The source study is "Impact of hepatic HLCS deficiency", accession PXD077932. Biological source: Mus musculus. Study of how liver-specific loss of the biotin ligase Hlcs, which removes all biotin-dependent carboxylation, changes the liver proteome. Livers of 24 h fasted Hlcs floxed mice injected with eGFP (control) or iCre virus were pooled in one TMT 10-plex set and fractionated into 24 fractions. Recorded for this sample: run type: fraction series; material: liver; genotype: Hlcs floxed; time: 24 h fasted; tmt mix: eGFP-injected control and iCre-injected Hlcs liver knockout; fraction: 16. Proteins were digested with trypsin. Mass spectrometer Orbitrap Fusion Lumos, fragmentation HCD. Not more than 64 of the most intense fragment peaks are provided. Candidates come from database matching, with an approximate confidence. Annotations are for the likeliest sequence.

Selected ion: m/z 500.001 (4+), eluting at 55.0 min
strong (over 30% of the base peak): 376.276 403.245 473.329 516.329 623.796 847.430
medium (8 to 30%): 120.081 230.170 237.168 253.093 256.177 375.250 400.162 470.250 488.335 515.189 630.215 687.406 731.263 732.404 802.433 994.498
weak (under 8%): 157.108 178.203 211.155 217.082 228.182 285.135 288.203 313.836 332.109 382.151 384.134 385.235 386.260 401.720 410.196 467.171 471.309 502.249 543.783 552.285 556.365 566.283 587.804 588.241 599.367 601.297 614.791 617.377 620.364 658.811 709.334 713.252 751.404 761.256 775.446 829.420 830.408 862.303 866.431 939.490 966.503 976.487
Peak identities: 376.276 y1 +K[TMT6plex]; 473.329 y2 +P; 237.168 y2^2; 620.364 y3 +M[Oxidation]; 751.404 y4 +M; 866.431 y5 +D; 502.249 y6^2 +H; 256.177 b2 +RV; 403.245 b3 +F; 516.329 b4 +I; 617.377 b5 +T; 732.404 b6 +D; 847.430 b7 +D; 994.498 b8 +F; 566.283 b9^2 +H; 623.796 b10^2 +D; 556.365 y3-CH4SO; 687.406 y4-CH4SO; 802.433 y5-CH4SO; 939.490 y6-CH4SO; 470.250 y6-CH4SO^2; 120.081 b2-NH3^2; 385.235 b3-H2O; 599.367 b5-H2O; 829.420 b7-H2O; 830.408 b7-NH3; 976.487 b8-H2O; 614.791 b10-H2O^2; 228.182 a2; 375.250 a3; 488.335 a4; 966.503 a8; 217.082 internal TD; 253.093 internal HD; 285.135 internal FH; 332.109 internal TDD; 384.134 internal HDM; 400.162 internal DFH; 515.189 internal DDFH; 230.170 tag ion
Proposed sequence: RVFITDDFHDMM[Oxidation]PK[TMT6plex]
Match probability: 95%
Modifications: oxidation on M12 and a TMT 6/10/11-plex tag on K14
Share of listed intensity explained: 86%
Cleavages seen: 12 of 13
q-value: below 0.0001
Stretches of unproven order: R1-V2